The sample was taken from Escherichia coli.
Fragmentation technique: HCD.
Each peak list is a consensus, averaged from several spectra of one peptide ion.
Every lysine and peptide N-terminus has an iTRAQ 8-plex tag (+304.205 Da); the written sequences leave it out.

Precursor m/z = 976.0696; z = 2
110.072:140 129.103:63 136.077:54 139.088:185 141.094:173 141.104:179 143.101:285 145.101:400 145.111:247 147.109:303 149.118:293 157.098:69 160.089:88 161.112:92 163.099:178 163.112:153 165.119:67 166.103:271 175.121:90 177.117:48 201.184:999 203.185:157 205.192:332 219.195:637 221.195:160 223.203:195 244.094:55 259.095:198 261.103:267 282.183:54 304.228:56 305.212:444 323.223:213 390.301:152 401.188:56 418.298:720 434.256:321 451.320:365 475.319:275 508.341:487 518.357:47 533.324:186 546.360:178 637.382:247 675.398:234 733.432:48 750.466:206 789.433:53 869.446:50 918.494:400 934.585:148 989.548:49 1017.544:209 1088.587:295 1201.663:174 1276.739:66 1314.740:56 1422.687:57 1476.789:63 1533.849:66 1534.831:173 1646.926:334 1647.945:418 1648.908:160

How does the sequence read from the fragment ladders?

Taking the precursor at m/z 976.0696 with its charge of 2+, we get a neutral mass of 1950.125 Da.

Starting from water plus a proton (19.018), the y series reads from the C-terminus:
y1 451.320: +432.302 = K(+304.21)
y2 508.341: +57.021 = G
y3 637.382: +129.041 = E
y4 750.466: +113.084 = L/I
y6 934.585: +184.119 = a gap that may be A + L/I (this step gives no order)
y ion 1276.739: +342.154 = unidentified residues
y ion 1533.849: +257.110 = a gap that may be A + W, or E + Q (this step gives no order)
The gap from the last y ion to the whole peptide (MH+) is 417.28, which corresponds to L/I with the terminal +304.21

b series, reading in from the N-terminus, initial value a proton (1.007):
b1 418.298: +417.291 = L/I with the terminal +304.21
b2 475.319: +57.021 = G
b3 546.360: +71.041 = A
b4 675.398: +129.038 = E
b ion 789.433: +114.035 = maybe N, or G + G
b ion 918.494: +129.061 = E
b ion 1017.544: +99.050 = V
b ion 1088.587: +71.043 = A
b ion 1201.663: +113.076 = L/I
b ion 1314.740: +113.077 = L/I
Delta mass, final b ion to full peptide (MH+ minus water): 618.38 = a gap that may be K(+304.21) + W (this step gives no order)

Reading, N- to C-terminus: LGAE{114.035}EVALLEGK (unresolved stretches are given as masses). L = Leu or Ile.

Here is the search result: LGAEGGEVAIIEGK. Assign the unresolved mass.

- GG: calculated 114.043, observed 114.035
The peptide's calculated mass is 1950.125 Da.

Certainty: 0.99
Labelled peaks: b1 = 418.298, y2 = 508.341, cleaved tag = 305.212, b7 = 918.494, y1 = 451.320, b9 = 1088.587, b2 = 475.319, y3 = 637.382, b4 = 675.398, b8 = 1017.544, y4 = 750.466, b3 = 546.360, b10 = 1201.663, a1 = 390.301, y6 = 934.585, y13 = 1533.849, y10 = 1276.739, y12 = 1476.789, b11 = 1314.740, internal EGG = 244.094, b6 = 789.433, a8 = 989.548, y4-17 = 733.432, a3 = 518.357